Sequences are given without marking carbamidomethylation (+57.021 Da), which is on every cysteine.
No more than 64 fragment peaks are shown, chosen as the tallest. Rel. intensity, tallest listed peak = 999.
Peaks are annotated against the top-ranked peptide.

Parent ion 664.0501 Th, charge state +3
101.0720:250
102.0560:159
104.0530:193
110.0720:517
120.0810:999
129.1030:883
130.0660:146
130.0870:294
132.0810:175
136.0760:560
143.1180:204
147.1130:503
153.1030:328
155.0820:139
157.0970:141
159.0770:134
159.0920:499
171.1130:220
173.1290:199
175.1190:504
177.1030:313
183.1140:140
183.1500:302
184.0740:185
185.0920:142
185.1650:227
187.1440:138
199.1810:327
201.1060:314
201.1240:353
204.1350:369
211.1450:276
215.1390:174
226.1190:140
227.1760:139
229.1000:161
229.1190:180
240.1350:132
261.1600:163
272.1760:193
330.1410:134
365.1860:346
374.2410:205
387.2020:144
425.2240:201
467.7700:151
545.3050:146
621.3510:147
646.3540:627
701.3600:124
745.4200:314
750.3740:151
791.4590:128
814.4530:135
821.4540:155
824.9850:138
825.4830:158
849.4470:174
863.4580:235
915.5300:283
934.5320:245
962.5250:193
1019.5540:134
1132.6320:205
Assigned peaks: 147.1130 y1; 204.1350 y2; 374.2410 y4; 646.3540 y7; 745.4200 y8; 915.5300 y10; 824.9850 y17^2; 211.1450 b2; 863.4580 b8; 962.5250 b9; 1132.6320 b11; 129.1030 y1-H2O; 130.0870 y1-NH3; 183.1500 a2; 934.5320 a9; 330.1410 int(GTNG); 425.2240 int(RPGN); 621.3510 int(PRPGNV); 104.0530 imm(M); 825.4830 y17^2 13C
Best candidate: LPMPRPGNVLGLVGTNGIGK [confident, 98%]
Molecular formula: C88H152N26O24S
Theoretical neutral mass: 1989.1194 Da
Precursor mass error: +4.6 ppm
Share of listed intensity explained: 36%
Bonds covered: 11 of 19
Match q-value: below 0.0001
From protein: Translation initiation factor RLI1 (NCU03061, Q7SD02)
Location: 97-116
Measured neutral mass: 1989.128 Da
Residues the ladder does not order: L1-P2, P4-N8, G14-N16, G17-I18

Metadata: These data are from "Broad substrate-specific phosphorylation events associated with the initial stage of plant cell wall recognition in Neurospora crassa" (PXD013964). The biological material was derived from Neurospora crassa. Proteins were digested with trypsin. The instrument used was Q Exactive.